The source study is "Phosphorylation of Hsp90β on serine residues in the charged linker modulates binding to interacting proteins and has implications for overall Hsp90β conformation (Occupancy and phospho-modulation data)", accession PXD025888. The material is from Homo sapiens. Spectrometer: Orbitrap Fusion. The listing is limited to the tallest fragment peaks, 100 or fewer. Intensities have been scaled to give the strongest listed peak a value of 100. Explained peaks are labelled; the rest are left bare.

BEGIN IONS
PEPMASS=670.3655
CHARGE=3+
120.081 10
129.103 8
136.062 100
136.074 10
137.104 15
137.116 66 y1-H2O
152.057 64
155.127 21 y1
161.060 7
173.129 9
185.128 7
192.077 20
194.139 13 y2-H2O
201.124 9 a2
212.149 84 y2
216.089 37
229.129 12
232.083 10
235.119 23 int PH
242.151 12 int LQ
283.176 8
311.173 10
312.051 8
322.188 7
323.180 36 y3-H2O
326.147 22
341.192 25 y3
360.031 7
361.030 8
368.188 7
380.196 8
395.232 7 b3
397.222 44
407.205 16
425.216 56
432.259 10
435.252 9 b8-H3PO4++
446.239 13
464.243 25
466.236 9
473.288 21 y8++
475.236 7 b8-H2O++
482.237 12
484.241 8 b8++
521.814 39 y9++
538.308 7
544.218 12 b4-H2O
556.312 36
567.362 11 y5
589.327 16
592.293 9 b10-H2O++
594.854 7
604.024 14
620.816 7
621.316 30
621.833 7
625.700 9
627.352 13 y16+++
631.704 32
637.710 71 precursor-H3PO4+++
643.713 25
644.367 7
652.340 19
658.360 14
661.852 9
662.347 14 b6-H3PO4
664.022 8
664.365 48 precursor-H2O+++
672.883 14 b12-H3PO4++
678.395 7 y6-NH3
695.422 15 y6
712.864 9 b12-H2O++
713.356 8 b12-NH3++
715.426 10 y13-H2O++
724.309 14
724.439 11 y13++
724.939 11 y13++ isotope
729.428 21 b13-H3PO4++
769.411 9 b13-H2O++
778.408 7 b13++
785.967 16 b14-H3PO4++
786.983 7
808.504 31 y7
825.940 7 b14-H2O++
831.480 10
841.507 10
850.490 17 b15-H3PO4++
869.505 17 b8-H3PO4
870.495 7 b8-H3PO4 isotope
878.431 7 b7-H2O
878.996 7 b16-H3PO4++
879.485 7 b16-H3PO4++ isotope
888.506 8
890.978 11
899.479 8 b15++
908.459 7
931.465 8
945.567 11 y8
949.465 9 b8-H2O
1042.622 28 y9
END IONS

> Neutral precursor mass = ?
A neutral mass of 2008.075 Da follows from (m/z − 1.00728) × 3.

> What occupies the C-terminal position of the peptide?
The residue is lysine (K).

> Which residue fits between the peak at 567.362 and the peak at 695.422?
gap=128.060; residue=glutamine (Q); residue mass=128.059

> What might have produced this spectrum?
- EVR[Label:13C(6)15N(4)]S[Phospho]PTK[Label:13C(6)15N(2)]APHLQLIEGK[Label:13C(6)15N(2)], probability 0.98